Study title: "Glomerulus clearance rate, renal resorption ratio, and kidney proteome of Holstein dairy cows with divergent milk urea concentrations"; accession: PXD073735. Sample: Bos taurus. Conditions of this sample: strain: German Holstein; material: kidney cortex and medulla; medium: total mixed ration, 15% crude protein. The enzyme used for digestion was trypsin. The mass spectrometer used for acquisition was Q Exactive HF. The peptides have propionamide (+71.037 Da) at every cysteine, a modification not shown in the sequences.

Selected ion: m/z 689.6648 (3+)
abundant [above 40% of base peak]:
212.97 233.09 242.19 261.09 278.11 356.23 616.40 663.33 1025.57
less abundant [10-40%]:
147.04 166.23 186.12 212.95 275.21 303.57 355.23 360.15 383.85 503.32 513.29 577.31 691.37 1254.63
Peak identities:
m/z 275.21: y2 +KK
m/z 503.32: y4 +DL
m/z 616.40: y5 +L
m/z 1025.57: y8 +YM[+15.9949]V
m/z 513.29: y8(2+)
m/z 577.31: y9(2+) +Q
m/z 691.37: y11(2+) +NN
m/z 278.11: b2 +YN
m/z 261.09: b2-NH3
m/z 360.15: internal NSGT
Leading candidate: YNSGTYNNQYM[+15.9949]VLDLKK (confidence 90%)
Mods: oxidation on M11
Chemical formula: C91H139N23O30S
Calculated mass: 2065.9779 Da
Mass error: -2.6 ppm
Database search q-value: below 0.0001
Precursor neutral mass: 2065.973 Da
Stretches of unproven order: Y1-N2, S3-Y6, Y10-V12, D14-L15